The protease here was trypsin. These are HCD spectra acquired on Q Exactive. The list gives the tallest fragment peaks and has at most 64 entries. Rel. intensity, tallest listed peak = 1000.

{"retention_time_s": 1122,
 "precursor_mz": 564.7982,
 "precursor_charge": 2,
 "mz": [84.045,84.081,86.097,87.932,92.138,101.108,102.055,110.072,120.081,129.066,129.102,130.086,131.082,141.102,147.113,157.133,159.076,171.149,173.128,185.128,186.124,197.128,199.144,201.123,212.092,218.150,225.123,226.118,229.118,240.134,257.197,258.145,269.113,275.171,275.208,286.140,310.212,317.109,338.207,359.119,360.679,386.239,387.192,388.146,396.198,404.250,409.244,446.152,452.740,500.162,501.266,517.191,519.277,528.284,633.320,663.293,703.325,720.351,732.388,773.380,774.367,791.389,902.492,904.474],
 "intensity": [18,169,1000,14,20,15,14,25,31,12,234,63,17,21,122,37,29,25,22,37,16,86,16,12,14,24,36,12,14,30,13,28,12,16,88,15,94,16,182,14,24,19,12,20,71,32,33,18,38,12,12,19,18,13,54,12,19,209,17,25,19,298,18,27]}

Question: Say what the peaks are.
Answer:
147.11 y1
275.21 y2
404.25 y3
519.28 y4
633.32 y5
720.35 y6
360.68 y6^2
791.39 y7
396.20 y7^2
904.47 y8
452.74 y8^2
225.12 b2
338.21 b3
409.24 b4
129.10 y1-H2O
130.09 y1-NH3
257.20 y2-H2O
386.24 y3-H2O
501.27 y4-H2O
703.33 y6-NH3
773.38 y7-H2O
774.37 y7-NH3
387.19 y7-H2O^2
84.05 a1
197.13 a2
310.21 a3
131.08 int. AS-CO
157.13 int. IA-CO
159.08 int. AS
185.13 int. IA
240.13 int. EK-H2O
258.15 int. EK
317.11 int. SND
359.12 int. NDE
388.15 int. ASND
446.15 int. SNDE
84.08 Imm-K-NH3
86.10 Imm-L/I
101.11 Imm-K
102.06 Imm-E

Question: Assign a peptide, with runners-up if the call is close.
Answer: [-17.0265]-QLIASNDEKK [99%]

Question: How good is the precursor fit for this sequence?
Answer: The m/z should be 564.7984 in theory, so the error is -0.4 ppm.

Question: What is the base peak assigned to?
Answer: Ion: Imm-L/I. m/z: 86.097. Corresponds to the immonium ion of leucine or isoleucine.